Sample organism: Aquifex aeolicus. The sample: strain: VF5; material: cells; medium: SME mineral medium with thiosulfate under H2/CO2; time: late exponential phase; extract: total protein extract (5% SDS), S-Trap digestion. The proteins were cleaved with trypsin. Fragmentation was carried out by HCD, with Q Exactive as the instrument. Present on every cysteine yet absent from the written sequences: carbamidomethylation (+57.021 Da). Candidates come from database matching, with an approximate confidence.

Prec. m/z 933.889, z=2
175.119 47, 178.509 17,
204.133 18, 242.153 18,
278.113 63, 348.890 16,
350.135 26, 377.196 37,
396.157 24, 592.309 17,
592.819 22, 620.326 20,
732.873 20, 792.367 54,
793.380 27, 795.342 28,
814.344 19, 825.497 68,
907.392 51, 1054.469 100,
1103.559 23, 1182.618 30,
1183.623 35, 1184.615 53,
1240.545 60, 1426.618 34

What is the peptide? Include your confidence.
  YNYDAWFN[+0.9840]GDKDMAR, probability 0.99

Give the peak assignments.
[(1054.469, "y9"), (278.113, "b2"), (1240.545, "y10"), (792.367, "y7"), (907.392, "y8"), (175.119, "y1"), (377.196, "y3"), (1426.618, "y12"), (795.342, "y13++"), (350.135, "internal YDA"), (620.326, "y5")]

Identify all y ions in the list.
y1, y3, y5, y7, y8, y9, y10, y12 and y13.

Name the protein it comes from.
Flavocytochrome C sulfide dehydrogenase (dhsU, O66598), residues 148 to 162.